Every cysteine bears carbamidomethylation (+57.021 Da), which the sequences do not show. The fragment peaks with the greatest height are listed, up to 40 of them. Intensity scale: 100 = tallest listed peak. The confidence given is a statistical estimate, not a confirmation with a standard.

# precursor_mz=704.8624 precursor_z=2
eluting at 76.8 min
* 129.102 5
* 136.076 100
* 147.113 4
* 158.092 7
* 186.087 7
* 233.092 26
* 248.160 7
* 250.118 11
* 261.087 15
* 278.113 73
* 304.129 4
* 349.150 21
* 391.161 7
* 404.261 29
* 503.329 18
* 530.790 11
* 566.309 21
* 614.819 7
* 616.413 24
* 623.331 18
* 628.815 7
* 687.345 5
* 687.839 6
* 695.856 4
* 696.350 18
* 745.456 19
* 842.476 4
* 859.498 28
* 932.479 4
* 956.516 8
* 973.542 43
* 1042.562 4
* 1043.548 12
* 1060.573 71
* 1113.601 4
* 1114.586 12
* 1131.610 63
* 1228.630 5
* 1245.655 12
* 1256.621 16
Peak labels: 129.102 = y1-18 | 136.076 = immonium Y | 147.113 = y1 | 158.092 = int. NA-28 | 186.087 = int. NA | 248.160 = y2 | 250.118 = a2 | 261.087 = b2-17 | 278.113 = b2 | 349.150 = b3 | 404.261 = y3 | 503.329 = y4 | 530.790 = y9^2 | 566.309 = y10^2 | 614.819 = y11-17^2 | 616.413 = y5 | 623.331 = y11^2 | 695.856 = p-18^2 | 696.350 = p-17^2 | 745.456 = y6 | 842.476 = y7-17 | 859.498 = y7 | 956.516 = y8-17 | 973.542 = y8 | 1042.562 = y9-18 | 1043.548 = y9-17 | 1060.573 = y9 | 1113.601 = y10-18 | 1114.586 = y10-17 | 1131.610 = y10 | 1228.630 = y11-17 | 1245.655 = y11
Possible identities: {"YNASNNELVRTK": "99%"}
Elemental formula: C59H97N19O21; Share of listed intensity explained: 90%; Bonds covered: 11 of 11; Observed mass: 1407.710 Da; Peptide ends: one end was not made by the enzyme; Order not fixed by the main ion series: none

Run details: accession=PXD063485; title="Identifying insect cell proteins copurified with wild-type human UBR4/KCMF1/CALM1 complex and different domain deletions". The sample was taken from Trichoplusia ni. Experimental condition: strain: High Five cells; material: purified recombinant human UBR4/KCMF1/CALM1 complex with copurified insect proteins; extract: HisTrap affinity and size-exclusion purification. Peptides were generated by digestion with trypsin. Setup: Orbitrap Exploris 480, HCD.